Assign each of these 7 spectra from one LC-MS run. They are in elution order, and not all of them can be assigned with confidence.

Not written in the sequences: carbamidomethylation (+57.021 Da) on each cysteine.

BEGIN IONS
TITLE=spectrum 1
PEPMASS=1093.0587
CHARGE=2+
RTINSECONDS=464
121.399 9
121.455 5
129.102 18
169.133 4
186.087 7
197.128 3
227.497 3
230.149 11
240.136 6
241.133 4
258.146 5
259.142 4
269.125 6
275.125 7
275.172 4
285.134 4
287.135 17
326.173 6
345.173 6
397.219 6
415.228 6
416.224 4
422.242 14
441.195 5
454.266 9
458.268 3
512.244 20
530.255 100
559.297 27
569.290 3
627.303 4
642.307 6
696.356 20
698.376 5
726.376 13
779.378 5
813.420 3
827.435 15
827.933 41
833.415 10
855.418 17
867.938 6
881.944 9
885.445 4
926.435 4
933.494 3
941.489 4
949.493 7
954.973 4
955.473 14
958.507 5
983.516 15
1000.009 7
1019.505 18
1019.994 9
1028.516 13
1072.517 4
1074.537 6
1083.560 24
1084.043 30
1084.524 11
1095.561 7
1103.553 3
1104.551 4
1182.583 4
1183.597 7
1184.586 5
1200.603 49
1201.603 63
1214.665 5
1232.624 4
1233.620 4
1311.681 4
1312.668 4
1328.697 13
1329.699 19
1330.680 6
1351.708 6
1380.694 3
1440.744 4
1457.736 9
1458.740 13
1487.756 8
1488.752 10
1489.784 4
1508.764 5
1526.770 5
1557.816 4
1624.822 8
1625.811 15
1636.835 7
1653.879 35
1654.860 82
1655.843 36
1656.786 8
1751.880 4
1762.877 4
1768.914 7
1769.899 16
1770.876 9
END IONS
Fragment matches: {"530.255": "b_6", "1654.860": "y_14", "1201.603": "y_10", "827.933": "y_14++", "1084.043": "p-NH3++", "559.297": "y_4", "1083.560": "p-H2O++", "696.356": "y_5", "512.244": "b_6-H2O", "1329.699": "y_11", "1019.505": "b_19++", "129.102": "y_1-H2O", "855.418": "b_9", "287.135": "b_4", "1769.899": "y_15", "827.435": "a_9", "1625.811": "b_16", "983.516": "b_10", "955.473": "b_18++", "422.242": "y_3", "726.376": "b_8", "1458.740": "y_12", "230.149": "int(TK)", "833.415": "y_6", "1488.752": "b_15", "881.944": "b_17++", "454.266": "int(PVEK)", "1636.835": "y_14-H2O", "275.125": "int(HH)", "186.087": "b_3", "1000.009": "y_17++", "949.493": "y_16++", "326.173": "int(PVE)", "269.125": "b_4-H2O", "397.219": "b_5-H2O", "415.228": "b_5", "1351.708": "b_14", "258.146": "y_2-NH3", "169.133": "int(PV-CO)", "1104.551": "y_9", "885.445": "y_15++", "285.134": "int(HF)", "259.142": "a_4", "1762.877": "b_17", "1751.880": "y_15-H2O", "275.172": "y_2", "1557.816": "y_13", "1312.668": "y_11-NH3", "627.303": "b_7", "813.420": "b_16++", "569.290": "b_12++", "197.128": "int(PV)"}
Top hit: GGATKDPVEKPGN[Deamidated]VHHHFQK isolated at M+1 - medium; alternatively GGATKDPVEKPGNVHHHFQK isolated at M+2 - very low
The 1 Da shift has two readings: isotope or deamidation.

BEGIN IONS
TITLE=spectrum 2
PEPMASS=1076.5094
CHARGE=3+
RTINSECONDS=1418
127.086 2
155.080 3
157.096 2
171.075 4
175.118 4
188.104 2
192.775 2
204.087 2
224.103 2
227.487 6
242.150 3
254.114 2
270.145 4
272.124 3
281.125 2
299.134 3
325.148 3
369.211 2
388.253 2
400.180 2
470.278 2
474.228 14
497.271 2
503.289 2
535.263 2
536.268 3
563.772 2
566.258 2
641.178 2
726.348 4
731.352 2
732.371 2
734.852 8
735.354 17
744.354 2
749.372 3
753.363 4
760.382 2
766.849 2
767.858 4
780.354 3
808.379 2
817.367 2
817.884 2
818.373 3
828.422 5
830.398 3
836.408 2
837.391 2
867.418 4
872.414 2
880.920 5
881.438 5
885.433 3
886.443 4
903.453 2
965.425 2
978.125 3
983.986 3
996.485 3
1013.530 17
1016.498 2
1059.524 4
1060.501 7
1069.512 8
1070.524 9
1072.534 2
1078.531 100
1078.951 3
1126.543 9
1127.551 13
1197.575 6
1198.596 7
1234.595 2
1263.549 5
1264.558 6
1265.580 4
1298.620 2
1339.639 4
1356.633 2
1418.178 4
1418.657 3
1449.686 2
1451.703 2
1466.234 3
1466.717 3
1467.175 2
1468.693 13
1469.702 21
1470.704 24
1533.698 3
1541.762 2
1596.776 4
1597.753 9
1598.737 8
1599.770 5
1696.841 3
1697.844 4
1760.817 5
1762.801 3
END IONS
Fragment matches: {"1470.704": "y_16 2nd isotope", "1469.702": "y_16 isotope", "474.228": "y_4", "1468.693": "y_16", "1127.551": "y_12 isotope", "1126.543": "y_12", "1070.524": "y_11 isotope", "1069.512": "y_11", "734.852": "y_16++", "1264.558": "b_14 isotope", "1197.575": "y_13", "1263.549": "b_14", "828.422": "y_8", "270.145": "int(P[Oxidation]GV)", "1596.776": "y_18", "175.118": "y_1", "726.348": "y_16-NH3++", "867.418": "y_9-H2O", "325.148": "int(GPP[Oxidation]G)", "299.134": "b_4", "885.433": "y_9", "155.080": "b_2", "272.124": "int(P[Oxidation]GT)", "224.103": "b_3-H2O", "766.849": "b_17++", "1298.620": "y_14", "535.263": "y_11++", "731.352": "y_7", "563.772": "y_12++", "369.211": "int(P[Oxidation]GVV)", "281.125": "b_4-H2O", "400.180": "int(P[Oxidation]GTAG)", "497.271": "int(P[Oxidation]GVVGA)", "254.114": "int(P[Oxidation]GT-H2O)", "566.258": "b_7", "127.086": "a_2"}
Top hit: GPSGPP[Oxidation]GPDGNKGEP[Oxidation]GVVGAP[Oxidation]GTAGPSGPSGLP[Oxidation]GER - very low

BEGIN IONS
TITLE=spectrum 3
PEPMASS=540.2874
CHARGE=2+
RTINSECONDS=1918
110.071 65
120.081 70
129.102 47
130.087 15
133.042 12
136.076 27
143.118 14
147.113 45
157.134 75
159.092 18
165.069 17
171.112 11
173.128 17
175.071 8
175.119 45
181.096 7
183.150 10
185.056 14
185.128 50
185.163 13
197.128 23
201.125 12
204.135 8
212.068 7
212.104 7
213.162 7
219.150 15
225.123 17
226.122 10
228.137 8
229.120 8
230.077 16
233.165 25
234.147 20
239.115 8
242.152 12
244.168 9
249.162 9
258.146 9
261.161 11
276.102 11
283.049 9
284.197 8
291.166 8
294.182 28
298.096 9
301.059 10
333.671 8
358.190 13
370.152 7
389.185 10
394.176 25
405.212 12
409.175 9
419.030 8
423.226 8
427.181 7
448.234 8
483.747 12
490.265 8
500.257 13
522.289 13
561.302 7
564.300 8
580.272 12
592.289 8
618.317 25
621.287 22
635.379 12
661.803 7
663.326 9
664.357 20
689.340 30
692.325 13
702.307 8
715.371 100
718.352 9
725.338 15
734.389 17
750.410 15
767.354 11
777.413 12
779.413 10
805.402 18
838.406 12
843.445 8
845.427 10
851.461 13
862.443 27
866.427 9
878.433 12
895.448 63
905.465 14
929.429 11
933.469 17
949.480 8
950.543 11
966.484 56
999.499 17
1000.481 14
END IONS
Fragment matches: {"157.134": "a_2", "895.448": "y_8", "966.484": "y_9", "185.128": "b_2", "129.102": "y_1-H2O", "147.113": "y_1", "621.287": "b_6", "805.402": "b_8", "933.469": "b_9", "725.338": "y_6", "130.087": "y_1-NH3", "905.465": "a_9", "692.325": "b_7", "777.413": "a_8", "242.152": "b_3", "878.433": "y_8-NH3", "483.747": "y_9++", "258.146": "y_2-NH3", "448.234": "y_8++"}
Top hit: LAGLEDALQK + a sodium ion in place of a proton (+21.982 Da) (site open) - fairly high

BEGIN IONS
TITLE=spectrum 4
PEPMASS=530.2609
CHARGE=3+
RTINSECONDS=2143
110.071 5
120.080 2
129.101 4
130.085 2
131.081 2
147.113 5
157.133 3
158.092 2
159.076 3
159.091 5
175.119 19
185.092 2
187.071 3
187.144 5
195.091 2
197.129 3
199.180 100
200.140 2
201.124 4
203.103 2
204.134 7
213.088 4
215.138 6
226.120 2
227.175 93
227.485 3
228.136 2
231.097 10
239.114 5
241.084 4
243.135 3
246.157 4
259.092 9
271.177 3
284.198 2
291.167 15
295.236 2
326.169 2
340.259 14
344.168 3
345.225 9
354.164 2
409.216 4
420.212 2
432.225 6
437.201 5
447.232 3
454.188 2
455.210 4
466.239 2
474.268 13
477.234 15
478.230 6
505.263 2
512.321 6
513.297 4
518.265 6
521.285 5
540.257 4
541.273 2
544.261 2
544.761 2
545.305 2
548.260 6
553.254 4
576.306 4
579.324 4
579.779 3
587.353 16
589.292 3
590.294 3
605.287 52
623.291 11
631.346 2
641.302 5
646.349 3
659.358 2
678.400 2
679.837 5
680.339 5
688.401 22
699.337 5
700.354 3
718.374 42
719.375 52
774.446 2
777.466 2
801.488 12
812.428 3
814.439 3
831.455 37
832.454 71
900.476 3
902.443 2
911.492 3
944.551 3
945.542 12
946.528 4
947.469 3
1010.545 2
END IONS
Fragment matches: {"175.119": "y_1", "623.291": "y_11++", "231.097": "b_2", "680.339": "y_12++ isotope", "679.837": "y_12++", "521.285": "y_4", "213.088": "b_2-H2O", "579.779": "y_10++", "158.092": "y_1-NH3", "203.103": "a_2", "544.761": "y_9++ isotope", "120.080": "F immonium", "544.261": "y_9++", "326.169": "b_3-H2O"}
Top hit: ETISASSEQLAQFR plus a sodium ion in place of a proton (+21.982 Da), site not determined - low

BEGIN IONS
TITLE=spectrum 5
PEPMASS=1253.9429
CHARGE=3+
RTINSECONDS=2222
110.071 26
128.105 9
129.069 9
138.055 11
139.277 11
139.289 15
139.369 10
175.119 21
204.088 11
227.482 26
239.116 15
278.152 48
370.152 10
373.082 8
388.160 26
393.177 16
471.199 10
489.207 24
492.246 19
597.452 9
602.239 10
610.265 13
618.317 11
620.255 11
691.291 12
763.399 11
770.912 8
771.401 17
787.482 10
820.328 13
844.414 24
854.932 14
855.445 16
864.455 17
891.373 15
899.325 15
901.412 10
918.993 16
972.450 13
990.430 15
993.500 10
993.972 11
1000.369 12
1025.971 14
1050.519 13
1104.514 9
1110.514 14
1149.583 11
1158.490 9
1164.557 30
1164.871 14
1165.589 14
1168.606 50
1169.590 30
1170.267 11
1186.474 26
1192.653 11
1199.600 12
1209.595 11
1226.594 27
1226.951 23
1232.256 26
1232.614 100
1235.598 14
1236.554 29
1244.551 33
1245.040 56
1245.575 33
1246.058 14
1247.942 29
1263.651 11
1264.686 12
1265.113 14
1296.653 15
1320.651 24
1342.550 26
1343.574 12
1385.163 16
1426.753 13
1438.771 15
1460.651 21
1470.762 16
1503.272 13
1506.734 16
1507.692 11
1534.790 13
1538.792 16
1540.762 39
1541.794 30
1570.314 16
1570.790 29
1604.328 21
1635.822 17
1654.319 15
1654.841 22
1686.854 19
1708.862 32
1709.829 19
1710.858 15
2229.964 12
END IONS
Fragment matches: {"1168.606": "y_10", "1540.762": "y_13", "1708.862": "y_15", "1247.942": "p-NH3+++", "388.160": "b_3", "110.071": "H immonium", "844.414": "y_7", "489.207": "b_4", "1460.651": "b_13", "175.119": "y_1", "1635.822": "y_29++", "1570.314": "y_28++", "1506.734": "b_27++", "1385.163": "b_25-H2O++", "918.993": "y_16++", "990.430": "b_9", "1296.653": "y_11", "891.373": "b_8", "854.932": "y_15++", "1025.971": "b_18++", "820.328": "b_7", "1534.790": "y_27++", "691.291": "b_6", "1263.651": "y_22++", "620.255": "b_5", "618.317": "y_5", "370.152": "b_3-H2O", "602.239": "b_5-H2O", "471.199": "b_4-H2O"}
Top hit: YSHTMAEAVNEARPM[Oxidation]AFKPAPFQPVQPEESQVR isolated at M+1 - medium; alternatively YSHTMAEAVNEARP[Oxidation]MAFKPAPFQPVQPEESQVR isolated at M+1 - very low
The fragments leave the site open.

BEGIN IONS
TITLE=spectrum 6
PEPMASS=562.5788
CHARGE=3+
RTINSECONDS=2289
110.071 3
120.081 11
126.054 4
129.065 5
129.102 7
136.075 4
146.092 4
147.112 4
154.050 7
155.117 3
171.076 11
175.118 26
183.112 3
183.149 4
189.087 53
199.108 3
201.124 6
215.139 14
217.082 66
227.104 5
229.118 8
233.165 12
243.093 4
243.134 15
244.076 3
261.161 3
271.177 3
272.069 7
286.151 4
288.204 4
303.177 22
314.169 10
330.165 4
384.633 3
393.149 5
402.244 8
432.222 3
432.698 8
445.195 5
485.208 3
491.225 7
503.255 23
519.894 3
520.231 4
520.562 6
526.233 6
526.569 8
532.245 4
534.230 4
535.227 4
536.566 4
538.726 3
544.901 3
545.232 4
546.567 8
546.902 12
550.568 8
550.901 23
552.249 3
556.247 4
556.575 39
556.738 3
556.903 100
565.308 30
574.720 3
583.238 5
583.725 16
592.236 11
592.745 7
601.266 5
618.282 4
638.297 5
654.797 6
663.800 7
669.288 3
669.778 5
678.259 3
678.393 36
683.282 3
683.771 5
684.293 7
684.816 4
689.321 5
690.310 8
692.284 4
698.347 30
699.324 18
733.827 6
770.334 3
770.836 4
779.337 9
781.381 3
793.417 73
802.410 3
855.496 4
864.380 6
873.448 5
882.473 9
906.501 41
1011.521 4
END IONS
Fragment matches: nothing assigned
Top hit: none found

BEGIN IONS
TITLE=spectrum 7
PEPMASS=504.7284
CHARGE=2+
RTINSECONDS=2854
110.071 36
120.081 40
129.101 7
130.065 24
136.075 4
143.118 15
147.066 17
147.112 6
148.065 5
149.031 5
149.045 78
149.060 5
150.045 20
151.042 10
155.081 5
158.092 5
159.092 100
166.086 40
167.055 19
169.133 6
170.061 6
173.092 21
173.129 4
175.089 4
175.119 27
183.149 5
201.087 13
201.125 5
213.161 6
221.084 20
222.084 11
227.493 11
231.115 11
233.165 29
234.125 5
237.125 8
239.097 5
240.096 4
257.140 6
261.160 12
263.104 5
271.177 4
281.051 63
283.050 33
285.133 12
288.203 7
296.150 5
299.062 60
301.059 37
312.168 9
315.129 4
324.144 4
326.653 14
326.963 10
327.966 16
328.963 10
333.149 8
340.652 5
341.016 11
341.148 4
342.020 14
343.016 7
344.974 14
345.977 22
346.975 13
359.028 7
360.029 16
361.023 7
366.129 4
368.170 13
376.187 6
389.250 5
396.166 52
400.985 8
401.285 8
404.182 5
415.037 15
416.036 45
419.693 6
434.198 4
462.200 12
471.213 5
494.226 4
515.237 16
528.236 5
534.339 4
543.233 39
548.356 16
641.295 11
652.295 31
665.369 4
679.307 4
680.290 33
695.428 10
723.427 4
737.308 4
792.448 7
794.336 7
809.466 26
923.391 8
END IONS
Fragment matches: {"120.081": "F immonium", "166.086": "y_1", "515.237": "y_4", "368.170": "y_3", "641.295": "b_5", "237.125": "y_2", "494.226": "b_4", "136.075": "Y immonium"}
Top hit: KSDYFMAF - low

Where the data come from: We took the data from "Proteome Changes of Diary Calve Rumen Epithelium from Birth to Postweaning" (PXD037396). In terms of species, the sample is from Bos taurus. Recorded for this sample: strain: Holstein; material: rumen epithelium. Proteolytic enzyme: trypsin. Mass spectrometer: Q Exactive HF. Fragmentation method: HCD.